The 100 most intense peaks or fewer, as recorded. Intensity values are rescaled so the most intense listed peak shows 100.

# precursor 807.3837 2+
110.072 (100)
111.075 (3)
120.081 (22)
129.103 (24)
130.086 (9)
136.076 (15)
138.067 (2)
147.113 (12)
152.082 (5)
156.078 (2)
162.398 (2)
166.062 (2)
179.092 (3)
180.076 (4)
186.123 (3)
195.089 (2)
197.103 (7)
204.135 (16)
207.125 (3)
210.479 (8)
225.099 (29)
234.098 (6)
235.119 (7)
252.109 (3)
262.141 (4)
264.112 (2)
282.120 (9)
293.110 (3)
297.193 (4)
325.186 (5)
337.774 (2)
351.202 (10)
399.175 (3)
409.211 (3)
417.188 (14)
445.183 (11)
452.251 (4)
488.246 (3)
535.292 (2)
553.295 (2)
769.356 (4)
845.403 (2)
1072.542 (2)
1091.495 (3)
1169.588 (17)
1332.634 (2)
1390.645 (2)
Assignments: 147.11 -> y1+ +K | 204.14 -> y2+ +G | 351.20 -> y3+ +F | 452.25 -> y4+ +T | 553.30 -> y5+ +T | 845.40 -> y7+ +YE | 1072.54 -> y10+ +GGI | 1169.59 -> y11+ +P | 1332.63 -> y12+ +Y | 225.10 -> b2+ +HS | 282.12 -> b3+ +G | 445.18 -> b4+ +Y | 769.36 -> b8+ | 129.10 -> y1-H2O+ | 130.09 -> y1-NH3+ | 186.12 -> y2-H2O+ | 535.29 -> y5-H2O+ | 264.11 -> b3-H2O+ | 197.10 -> a2+ | 417.19 -> a4+ | 325.19 -> internal PGGI | 110.07 -> imm(H) | 120.08 -> imm(F) | 136.08 -> imm(Y) | 111.08 -> imm(H) 13C
Ranking:
  HSGYPGGIYETTFGK (0.99)
PTMs: none; Mass error: +0.4 ppm; Explained intensity: 81%; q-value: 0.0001; Protein: Large ribosomal subunit protein uL13 (rplM, Q0KED9); Residues: 77-91; Species: Cupriavidus necator

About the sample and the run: Organism(s): Cupriavidus necator H16. Biotinylated promoter DNA on streptavidin magnetic beads pulled down proteins from French-press lysates. Eluates were separated by SDS-PAGE, then in-gel reduced, alkylated and trypsin-digested, and desalted on C18 StageTips. Analysis used a 50 cm C18 nanoLC column on a Q Exactive HF, DDA top10 HCD. Conditions of this sample: strain: Re2058/pCB113 (derived from H16); material: promoter pull-down eluate from crude protein extract; medium: mineral salts medium with canola oil and urea; treatment: promoter DNA pull-down. Peptides were generated by digestion with trypsin. The experiment used Q Exactive HF as its mass spectrometer. Fragment m/z values are singly charged equivalents where a charge could be assigned, and as recorded otherwise.